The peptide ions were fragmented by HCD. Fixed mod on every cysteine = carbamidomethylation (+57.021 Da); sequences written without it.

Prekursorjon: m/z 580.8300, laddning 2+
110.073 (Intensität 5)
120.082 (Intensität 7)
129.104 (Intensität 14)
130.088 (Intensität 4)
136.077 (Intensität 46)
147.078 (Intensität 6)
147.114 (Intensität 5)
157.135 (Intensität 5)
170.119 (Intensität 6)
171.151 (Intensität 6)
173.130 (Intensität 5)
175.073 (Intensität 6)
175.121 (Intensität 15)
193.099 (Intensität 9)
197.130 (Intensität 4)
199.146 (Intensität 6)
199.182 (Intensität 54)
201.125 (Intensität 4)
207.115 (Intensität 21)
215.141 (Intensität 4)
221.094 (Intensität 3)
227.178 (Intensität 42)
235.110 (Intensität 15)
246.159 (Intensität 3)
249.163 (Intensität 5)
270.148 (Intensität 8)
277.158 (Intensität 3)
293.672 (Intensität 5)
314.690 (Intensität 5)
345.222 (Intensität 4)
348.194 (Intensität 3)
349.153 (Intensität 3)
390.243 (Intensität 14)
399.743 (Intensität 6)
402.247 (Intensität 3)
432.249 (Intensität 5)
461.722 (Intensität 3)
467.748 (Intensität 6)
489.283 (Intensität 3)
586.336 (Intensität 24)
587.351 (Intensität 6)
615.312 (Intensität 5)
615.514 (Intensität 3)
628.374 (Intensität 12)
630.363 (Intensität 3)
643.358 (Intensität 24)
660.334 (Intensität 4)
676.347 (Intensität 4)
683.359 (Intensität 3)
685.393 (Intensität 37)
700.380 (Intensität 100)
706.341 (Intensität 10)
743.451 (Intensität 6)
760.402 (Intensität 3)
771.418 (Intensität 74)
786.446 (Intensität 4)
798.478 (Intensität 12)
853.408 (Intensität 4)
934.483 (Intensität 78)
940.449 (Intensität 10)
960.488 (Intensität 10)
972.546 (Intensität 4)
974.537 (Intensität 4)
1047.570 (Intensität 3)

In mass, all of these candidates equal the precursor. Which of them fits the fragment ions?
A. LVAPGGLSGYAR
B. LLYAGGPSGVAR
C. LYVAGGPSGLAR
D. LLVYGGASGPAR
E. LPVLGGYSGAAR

Best fit: B
Matched b and y fragment ions: 3 for A, 14 for B, 4 for C, 7 for D and 3 for E.

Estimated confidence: very strong
Peak labels:
y8+ 700.380
y10+ 934.483
y9+ 771.418
a2+ 199.182
imm Y 136.077
b2+ 227.178
y7+ 643.358
y6+ 586.336
YA-CO internal 207.115
y1+ 175.121
YA internal 235.110
b3+ 390.243
y10++ 467.748
LY-CO internal 249.163
y6++ 293.672
y4+ 402.247
LY internal 277.158
y2+ 246.159
y11+ 1047.570
YAGG internal 349.153
LYA internal 348.194
y5+ 489.283
y8-NH3+ 683.359